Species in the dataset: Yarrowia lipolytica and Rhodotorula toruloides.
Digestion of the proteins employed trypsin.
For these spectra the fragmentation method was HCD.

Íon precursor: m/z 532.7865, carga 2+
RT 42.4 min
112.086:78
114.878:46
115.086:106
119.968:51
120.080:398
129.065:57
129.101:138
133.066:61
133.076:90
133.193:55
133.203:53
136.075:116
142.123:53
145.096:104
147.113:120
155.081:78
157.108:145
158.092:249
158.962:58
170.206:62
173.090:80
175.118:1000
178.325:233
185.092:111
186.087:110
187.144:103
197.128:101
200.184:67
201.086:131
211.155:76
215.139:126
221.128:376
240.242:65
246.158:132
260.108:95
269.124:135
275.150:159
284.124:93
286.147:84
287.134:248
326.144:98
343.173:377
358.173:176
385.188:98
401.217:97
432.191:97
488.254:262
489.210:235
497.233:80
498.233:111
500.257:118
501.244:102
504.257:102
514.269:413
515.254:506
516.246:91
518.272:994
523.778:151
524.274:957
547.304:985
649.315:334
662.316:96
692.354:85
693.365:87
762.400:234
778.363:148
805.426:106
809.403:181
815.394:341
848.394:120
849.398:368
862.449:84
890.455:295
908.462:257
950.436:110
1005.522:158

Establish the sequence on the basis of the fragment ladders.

A neutral mass of 1063.558 Da follows from the precursor at m/z 532.7865 with charge 2+.

y ladder, starting at 19.018 for water plus a proton, read from the C-terminus:
y1 175.118: +156.100 = R
y(n) 547.304: +372.186 = a gap (residues unknown)
y(n) 662.316: +115.012 = D
y(n) 809.403: +147.087 = F
y(n) 908.462: +99.059 = V
Going from the last y ion to the whole peptide (MH+): 156.10 = R

The b ladder begins at 1.007 (a proton) and is read from the N-terminus:
b(n) 518.272: +517.265 = a gap (residues unknown)
b(n) 649.315: +131.043 = M
b(n) 762.400: +113.085 = L/I
b(n) 890.455: +128.055 = Q
Taking water and the last b ion from MH+ leaves 156.10 = R

The peptide RVFDMIQR is the match, with a theoretical mass of 1063.560 Da. The mass differences alone cannot distinguish L from I.

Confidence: 99%
Peaks accounted for:
- 175.118: y(1)
- 518.272: b(4)
- 547.304: y(4)
- 524.274: p-NH3²⁺
- 120.080: imm(F)
- 649.315: b(5)
- 890.455: b(7)
- 908.462: y(7)
- 158.092: y(1)-NH3
- 762.400: b(6)
- 809.403: y(6)
- 523.778: p-H2O²⁺
- 157.108: y(1)-H2O
- 500.257: b(4)-H2O
- 501.244: b(4)-NH3
- 662.316: y(5)
- 286.147: y(2)-NH3
- 112.086: imm(R-NH3)